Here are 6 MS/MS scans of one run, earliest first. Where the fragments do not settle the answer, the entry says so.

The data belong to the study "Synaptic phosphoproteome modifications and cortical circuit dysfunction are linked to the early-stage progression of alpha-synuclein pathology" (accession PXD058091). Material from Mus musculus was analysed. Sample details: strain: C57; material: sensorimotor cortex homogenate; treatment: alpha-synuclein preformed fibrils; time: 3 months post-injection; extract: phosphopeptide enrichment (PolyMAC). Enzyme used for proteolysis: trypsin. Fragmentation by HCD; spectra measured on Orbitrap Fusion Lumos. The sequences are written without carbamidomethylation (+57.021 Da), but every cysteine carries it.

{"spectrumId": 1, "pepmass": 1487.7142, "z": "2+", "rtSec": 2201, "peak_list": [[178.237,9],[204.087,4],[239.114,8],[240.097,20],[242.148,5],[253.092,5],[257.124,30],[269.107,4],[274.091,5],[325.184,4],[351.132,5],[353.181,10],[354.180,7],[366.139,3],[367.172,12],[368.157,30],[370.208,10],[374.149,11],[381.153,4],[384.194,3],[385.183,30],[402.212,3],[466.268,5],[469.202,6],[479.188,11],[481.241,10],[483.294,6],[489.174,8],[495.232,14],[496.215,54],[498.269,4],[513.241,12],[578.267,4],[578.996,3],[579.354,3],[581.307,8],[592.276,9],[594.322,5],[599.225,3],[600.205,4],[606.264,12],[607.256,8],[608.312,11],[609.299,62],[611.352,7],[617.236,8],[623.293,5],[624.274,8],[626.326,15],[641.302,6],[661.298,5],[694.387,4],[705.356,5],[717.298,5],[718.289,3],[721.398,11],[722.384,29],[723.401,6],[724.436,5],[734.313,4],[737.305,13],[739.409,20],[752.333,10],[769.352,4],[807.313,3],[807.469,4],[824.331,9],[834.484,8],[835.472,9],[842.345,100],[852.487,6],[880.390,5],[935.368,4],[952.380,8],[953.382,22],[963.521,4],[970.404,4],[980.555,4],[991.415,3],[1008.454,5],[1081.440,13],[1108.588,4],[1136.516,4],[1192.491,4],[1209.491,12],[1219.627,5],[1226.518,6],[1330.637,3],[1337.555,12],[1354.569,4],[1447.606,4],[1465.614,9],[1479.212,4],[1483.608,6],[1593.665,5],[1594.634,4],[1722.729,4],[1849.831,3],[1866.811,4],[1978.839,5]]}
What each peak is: 374.149 is y3 +HMS | 489.174 is y4 +N[+0.9840] | 617.236 is y5 +Q | 842.345 is y7 +PQ | 970.404 is y8 +Q | 1226.518 is y10 +QQ | 1354.569 is y11 +Q | 1866.811 is y15 | 257.124 is b2 +QQ | 385.183 is b3 +Q | 513.241 is b4 +Q | 626.326 is b5 +L | 739.409 is b6 +L | 852.487 is b7 +I | 980.555 is b8 +Q | 599.225 is y5-H2O | 600.205 is y5-NH3 | 824.331 is y7-H2O | 953.382 is y8-NH3 | 1081.440 is y9-NH3 | 1209.491 is y10-NH3 | 1337.555 is y11-NH3 | 1465.614 is y12-NH3 | 1593.665 is y13-NH3 | 239.114 is b2-H2O | 240.097 is b2-NH3 | 367.172 is b3-H2O | 368.157 is b3-NH3 | 495.232 is b4-H2O | 496.215 is b4-NH3 | 608.312 is b5-H2O | 609.299 is b5-NH3 | 721.398 is b6-H2O | 722.384 is b6-NH3 | 834.484 is b7-H2O | 835.472 is b7-NH3 | 963.521 is b8-NH3 | 1219.627 is b10-NH3 | 1479.212 is p-NH3^2+ | 242.148 is internal-QL | 253.092 is internal-N[+0.9840]H | 269.107 is internal-HM | 370.208 is internal-QQL | 381.153 is internal-QN[+0.9840]H | 469.202 is internal-PQQN[+0.9840] | 483.294 is internal-QQLL | 498.269 is internal-QQQL | 606.264 is internal-PQQN[+0.9840]H | 737.305 is internal-PQQN[+0.9840]HM
Candidate sequences:
1) QQQQLLIQQQQQQQQQQPQQN[+0.9840]HMS (0.98)
Molecular formula: C121H196N42O44S; Explained intensity: 72%; Bond coverage: 15 of 23; Taxon: Mus musculus

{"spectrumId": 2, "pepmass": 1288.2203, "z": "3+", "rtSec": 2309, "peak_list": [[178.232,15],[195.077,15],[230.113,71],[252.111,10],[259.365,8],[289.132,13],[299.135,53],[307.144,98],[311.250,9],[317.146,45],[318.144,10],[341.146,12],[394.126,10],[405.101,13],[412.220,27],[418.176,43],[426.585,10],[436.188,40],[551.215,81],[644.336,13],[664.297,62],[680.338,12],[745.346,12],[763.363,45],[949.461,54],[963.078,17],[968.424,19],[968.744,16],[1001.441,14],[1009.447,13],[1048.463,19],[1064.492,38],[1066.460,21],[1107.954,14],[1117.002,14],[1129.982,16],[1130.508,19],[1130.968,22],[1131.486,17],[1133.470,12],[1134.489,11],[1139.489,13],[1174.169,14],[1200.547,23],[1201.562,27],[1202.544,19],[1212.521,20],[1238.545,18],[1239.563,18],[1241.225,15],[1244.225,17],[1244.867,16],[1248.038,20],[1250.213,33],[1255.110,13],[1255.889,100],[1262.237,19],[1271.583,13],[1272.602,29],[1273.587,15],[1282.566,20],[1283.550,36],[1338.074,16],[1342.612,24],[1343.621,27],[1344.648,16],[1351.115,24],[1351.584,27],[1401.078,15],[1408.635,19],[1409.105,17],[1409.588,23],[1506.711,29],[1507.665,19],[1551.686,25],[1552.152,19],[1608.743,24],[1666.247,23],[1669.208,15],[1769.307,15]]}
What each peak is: 307.144 is y2 +CK | 436.188 is y3 +E | 551.215 is y4 +D | 664.297 is y5 +I | 763.363 is y6 +V | 949.461 is y8 +SV | 1064.492 is y9 +N[+0.9840] | 1201.562 is y10 +H | 1272.602 is y11 +A | 1343.621 is y12 +A | 230.113 is b2 +TQ | 317.146 is b3 +S | 1202.544 is b10 | 1009.447 is b17^2+ | 289.132 is y2-H2O | 418.176 is y3-H2O | 745.346 is y6-H2O | 299.135 is b3-H2O | 412.220 is b4-H2O | 1048.463 is b9-NH3 | 1129.982 is b19-H2O^2+ | 1282.566 is p-NH3^3+ | 252.111 is internal-NH | 394.126 is internal-YDD
Candidate sequences:
1) TQSIYDDKNHRESNSNQCVY[+79.9663]AAHN[+0.9840]SVVIDECK (0.85)
Molecular formula: C155H241N48O62PS2; Explained intensity: 45%; Bond coverage: 14 of 31

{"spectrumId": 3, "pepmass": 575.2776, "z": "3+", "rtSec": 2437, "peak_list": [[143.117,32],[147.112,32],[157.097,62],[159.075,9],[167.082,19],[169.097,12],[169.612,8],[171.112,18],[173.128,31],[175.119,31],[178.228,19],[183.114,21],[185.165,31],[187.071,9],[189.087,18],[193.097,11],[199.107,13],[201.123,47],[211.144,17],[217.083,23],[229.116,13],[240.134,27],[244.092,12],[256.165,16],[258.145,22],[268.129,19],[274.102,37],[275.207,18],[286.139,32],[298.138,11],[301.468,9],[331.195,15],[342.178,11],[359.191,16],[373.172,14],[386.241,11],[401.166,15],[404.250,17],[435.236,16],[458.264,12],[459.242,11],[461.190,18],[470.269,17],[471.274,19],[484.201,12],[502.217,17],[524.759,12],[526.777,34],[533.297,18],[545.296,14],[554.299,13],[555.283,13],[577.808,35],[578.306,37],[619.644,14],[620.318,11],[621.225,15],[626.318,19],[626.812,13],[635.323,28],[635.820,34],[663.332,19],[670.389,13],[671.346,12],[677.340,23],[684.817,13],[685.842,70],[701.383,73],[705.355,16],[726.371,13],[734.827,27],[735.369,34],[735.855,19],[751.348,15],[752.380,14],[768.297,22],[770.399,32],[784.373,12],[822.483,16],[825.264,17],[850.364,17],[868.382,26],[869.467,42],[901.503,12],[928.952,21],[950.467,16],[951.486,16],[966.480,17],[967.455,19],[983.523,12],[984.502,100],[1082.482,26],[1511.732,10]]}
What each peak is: 147.112 is y1 +K | 275.207 is y2 +K | 404.250 is y3 +E | 533.297 is y4 +E | 701.383 is y6 +PA | 868.382 is y7 +S[+79.9663] | 967.455 is y8 +V | 1082.482 is y9 +D | 734.827 is y13^2+ | 784.373 is y14^2+ +V | 157.097 is b2 +GV | 256.165 is b3 +V | 386.241 is y3-H2O | 258.145 is y4-H2O^2+ | 770.399 is y7-H3PO4 | 850.364 is y7-H2O | 869.467 is y8-H3PO4 | 435.236 is y8-H3PO4^2+ | 984.502 is y9-H3PO4 | 577.808 is y11-H3PO4^2+ | 635.323 is y12-H3PO4^2+ | 685.842 is y13-H3PO4^2+ | 735.369 is y14-H3PO4^2+ | 274.102 is internal-TN[+0.9840]G | 286.139 is internal-N[+0.9840]GL | 298.138 is internal-PAE | 373.172 is internal-VTN[+0.9840]G | 401.166 is internal-N[+0.9840]GLD | 578.306 is y11-H3PO4^2+ 13C | 635.820 is y12-H3PO4^2+ 13C
Candidate sequences:
1) GVVTN[+0.9840]GLDVS[+79.9663]PAEEKK (0.90)
Molecular formula: C70H119N18O30P; Explained intensity: 47%; Bond coverage: 10 of 15; Taxon: Mus musculus

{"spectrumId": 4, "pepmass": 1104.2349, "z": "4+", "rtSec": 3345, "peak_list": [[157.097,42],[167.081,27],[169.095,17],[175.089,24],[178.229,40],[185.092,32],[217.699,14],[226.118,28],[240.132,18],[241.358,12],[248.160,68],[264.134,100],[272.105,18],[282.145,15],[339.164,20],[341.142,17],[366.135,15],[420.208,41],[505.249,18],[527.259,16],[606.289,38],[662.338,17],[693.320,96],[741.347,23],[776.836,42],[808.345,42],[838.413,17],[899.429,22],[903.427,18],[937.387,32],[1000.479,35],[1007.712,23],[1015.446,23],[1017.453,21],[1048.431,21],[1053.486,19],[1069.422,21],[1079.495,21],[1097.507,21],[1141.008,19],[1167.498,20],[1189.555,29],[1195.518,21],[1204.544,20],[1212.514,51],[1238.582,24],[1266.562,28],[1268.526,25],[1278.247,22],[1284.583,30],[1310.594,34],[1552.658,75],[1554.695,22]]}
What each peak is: 248.160 is y2 +TK | 420.208 is y4 +GD | 606.289 is y5 +W | 693.320 is y6 +S | 808.345 is y7 +D | 937.387 is y8 +E | 1212.514 is y10 +FQ | 1552.658 is y13 +PQD | 776.836 is y13^2+ | 1048.431 is y9-NH3 | 1167.498 is y20-NH3^2+ | 272.105 is b3-H3PO4 | 175.089 is a2 | 1079.495 is p-H3PO4^4+ | 264.134 is internal-PPS-H2O | 282.145 is internal-PPS | 339.164 is internal-PPSG | 341.142 is internal-PQD
Candidate sequences:
1) MAS[+79.9663]PPPSGPPSAAHTPFHQSPVEEKSEPQDFQEDSWGDTK with an M+1 precursor (0.30)
2) MASPPPSGPPSAAHTPFHQS[+79.9663]PVEEKSEPQDFQEDSWGDTK with an M+1 precursor (0.15)
3) MASPPPSGPPSAAHT[+79.9663]PFHQSPVEEKSEPQDFQEDSWGDTK with an M+1 precursor (0.05)
These differ only in where the modification sits.

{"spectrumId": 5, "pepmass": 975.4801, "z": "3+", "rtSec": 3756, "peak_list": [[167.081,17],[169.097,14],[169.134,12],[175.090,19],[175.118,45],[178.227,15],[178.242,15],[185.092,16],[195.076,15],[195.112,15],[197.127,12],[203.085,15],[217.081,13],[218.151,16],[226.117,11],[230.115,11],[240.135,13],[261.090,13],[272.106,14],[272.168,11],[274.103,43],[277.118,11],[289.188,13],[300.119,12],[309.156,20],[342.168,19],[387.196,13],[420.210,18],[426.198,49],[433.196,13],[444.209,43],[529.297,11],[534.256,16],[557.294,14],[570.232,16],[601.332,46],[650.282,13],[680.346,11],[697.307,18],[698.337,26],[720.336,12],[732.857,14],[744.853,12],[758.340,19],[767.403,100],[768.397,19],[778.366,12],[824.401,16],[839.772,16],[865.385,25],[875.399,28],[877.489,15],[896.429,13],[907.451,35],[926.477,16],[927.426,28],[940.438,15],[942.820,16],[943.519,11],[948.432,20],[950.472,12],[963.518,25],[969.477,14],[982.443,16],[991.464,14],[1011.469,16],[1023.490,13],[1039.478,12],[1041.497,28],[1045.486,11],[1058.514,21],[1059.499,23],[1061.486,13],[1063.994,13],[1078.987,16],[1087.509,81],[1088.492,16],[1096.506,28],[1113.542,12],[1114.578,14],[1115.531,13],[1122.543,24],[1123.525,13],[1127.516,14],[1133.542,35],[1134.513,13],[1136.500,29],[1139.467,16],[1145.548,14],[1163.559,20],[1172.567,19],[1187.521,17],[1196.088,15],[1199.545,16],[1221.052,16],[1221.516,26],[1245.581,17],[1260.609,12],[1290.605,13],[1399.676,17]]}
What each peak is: 218.151 is y2 +AK | 289.188 is y3 +A | 950.472 is y17^2+ | 1058.514 is y19^2+ +TD | 1122.543 is y20^2+ +Q | 1196.088 is y21^2+ +F | 1260.609 is y22^2+ +E | 534.256 is b4 | 1087.509 is b18^2+ | 1113.542 is y20-H2O^2+ | 387.196 is b3-H2O | 1399.676 is b12-H2O | 1078.987 is b18-NH3^2+ | 969.477 is p-H2O^3+
Candidate sequences:
1) KFEEFQTDLAAHEERVNEVSQ[+0.9840]FAAK (0.30)
2) KFEEFQTDLAAHEERVN[+0.9840]EVSQFAAK (0.25)
These differ only in where the modification sits.

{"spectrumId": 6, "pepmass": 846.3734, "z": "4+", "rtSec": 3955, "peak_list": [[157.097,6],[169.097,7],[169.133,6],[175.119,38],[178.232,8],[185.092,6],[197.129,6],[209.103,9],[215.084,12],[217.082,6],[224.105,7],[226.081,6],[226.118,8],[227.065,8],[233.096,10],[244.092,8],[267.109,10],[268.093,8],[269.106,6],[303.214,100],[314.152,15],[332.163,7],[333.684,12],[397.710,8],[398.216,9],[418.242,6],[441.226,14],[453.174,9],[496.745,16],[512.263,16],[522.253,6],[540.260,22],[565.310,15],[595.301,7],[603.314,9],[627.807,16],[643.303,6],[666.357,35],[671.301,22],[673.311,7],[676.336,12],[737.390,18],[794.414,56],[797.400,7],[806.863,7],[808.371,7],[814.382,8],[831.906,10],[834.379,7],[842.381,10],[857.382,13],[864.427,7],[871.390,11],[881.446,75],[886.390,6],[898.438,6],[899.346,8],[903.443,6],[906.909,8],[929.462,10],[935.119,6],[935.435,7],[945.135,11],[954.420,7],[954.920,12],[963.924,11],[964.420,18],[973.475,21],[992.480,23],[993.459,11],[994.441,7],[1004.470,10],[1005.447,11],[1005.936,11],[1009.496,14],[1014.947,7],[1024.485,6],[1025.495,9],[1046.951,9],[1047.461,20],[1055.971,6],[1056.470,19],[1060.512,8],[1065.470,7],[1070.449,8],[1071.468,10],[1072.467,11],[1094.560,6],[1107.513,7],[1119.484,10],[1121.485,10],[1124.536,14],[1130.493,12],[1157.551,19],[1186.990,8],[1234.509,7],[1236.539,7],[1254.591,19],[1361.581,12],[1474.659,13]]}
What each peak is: 175.119 is y1 +R | 303.214 is y2 +K | 418.242 is y3 +D | 565.310 is y4 +F | 666.357 is y5 +T | 333.684 is y5^2+ | 737.390 is y6 +A | 794.414 is y7 +G | 397.710 is y7^2+ | 881.446 is y8 +S | 441.226 is y8^2+ | 1009.496 is y9 +Q | 1124.536 is y10 +D | 954.420 is y17^2+ | 233.096 is b2 +MT | 332.163 is b3 +V | 540.260 is b5 +AH | 671.301 is b6 +M | 857.382 is b7 +W | 1119.484 is b9 +FD | 1234.509 is b10 +N[+0.9840] | 806.863 is b13^2+ +QIH | 871.390 is b14^2+ +E | 906.909 is b15^2+ +A | 964.420 is b16^2+ +D | 1014.947 is b17^2+ +T | 1065.470 is b18^2+ +T | 864.427 is y8-NH3 | 992.480 is y9-NH3 | 496.745 is y9-NH3^2+ | 1107.513 is y10-NH3 | 1236.539 is y11-NH3 | 215.084 is b2-H2O | 314.152 is b3-H2O | 522.253 is b5-H2O | 1005.936 is b17-H2O^2+ | 1056.470 is b18-H2O^2+ | 1121.485 is b19-NH3^2+ | 512.263 is a5 | 643.303 is a6 | 209.103 is internal-AH | 217.082 is internal-DT | 244.092 is internal-N[+0.9840]Q | 267.109 is internal-HE | 269.106 is internal-HM | 453.174 is internal-HEAD | 954.920 is y17^2+ 13C
Candidate sequences:
1) MTVAHMWFDN[+0.9840]QIHEADTTEDQSGATFDKR (0.45)
2) MTVAHMWFDNQIHEADTTEDQSGATFDKR with an M+1 precursor (0.15)
Either deamidation, or the instrument picked a heavier isotope.